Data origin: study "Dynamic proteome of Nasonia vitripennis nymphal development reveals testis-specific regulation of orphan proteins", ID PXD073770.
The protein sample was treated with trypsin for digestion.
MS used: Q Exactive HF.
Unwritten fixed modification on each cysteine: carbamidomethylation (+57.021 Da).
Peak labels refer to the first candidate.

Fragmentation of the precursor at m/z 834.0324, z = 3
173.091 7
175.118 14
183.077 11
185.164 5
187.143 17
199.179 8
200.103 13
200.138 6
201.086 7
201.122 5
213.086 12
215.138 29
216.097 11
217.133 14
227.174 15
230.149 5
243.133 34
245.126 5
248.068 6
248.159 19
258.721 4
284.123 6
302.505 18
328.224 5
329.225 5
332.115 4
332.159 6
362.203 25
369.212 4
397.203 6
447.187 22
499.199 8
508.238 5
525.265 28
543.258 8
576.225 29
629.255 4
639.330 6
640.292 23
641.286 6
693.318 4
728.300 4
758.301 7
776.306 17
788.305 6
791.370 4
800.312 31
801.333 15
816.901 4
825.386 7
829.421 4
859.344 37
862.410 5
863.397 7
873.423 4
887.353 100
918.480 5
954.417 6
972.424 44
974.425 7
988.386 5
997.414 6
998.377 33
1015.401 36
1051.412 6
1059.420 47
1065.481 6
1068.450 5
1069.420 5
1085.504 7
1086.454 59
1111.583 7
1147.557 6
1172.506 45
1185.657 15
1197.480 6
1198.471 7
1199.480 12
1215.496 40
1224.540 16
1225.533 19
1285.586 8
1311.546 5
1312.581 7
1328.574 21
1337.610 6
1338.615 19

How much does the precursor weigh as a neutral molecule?
The m/z less the proton mass (1.00728), all multiplied by 3, is 2499.075 Da.

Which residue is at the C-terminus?
The residue is lysine (K).

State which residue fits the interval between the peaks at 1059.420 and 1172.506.
The gap equals 113.086 and corresponds to leucine or isoleucine (L/I), which has a residue mass of 113.084.

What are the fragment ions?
{"a2": 173.091, "b2-H2O": 183.077, "internal IL-CO": 199.179, "internal AQ": 200.103, "b2": 201.086, "internal PD": 213.086, "internal LE-CO": 215.138, "internal QS": 216.097, "internal PF-CO": 217.133, "internal IL": 227.174, "y2-H2O": 230.149, "internal LE": 243.133, "internal PF": 245.126, "internal SC": 248.068, "y2": 248.159, "internal PDA": 284.123, "internal PFS": 332.159, "y3": 362.203, "internal PFSD": 447.187, "y8-H2O²⁺": 499.199, "y4-NH3": 508.238, "y4": 525.265, "internal PFSDE": 576.225, "b6-H2O": 629.255, "internal PDAILE": 639.330, "y5": 640.292, "b7-H2O": 758.301, "b7": 776.306, "y6": 800.312, "y7": 887.353, "b9": 988.386, "y8-NH3": 998.377, "y8": 1015.401, "b10": 1059.420, "y9-H2O": 1068.450, "y9-NH3": 1069.420, "y9": 1086.454, "b11": 1172.506, "y10-H2O": 1197.480, "y10-NH3": 1198.471, "y10": 1215.496, "b12": 1285.586, "y11-NH3": 1311.546, "y11": 1328.574}

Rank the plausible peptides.
EAPFSDEPDAILEAQSCDYNTK 0.99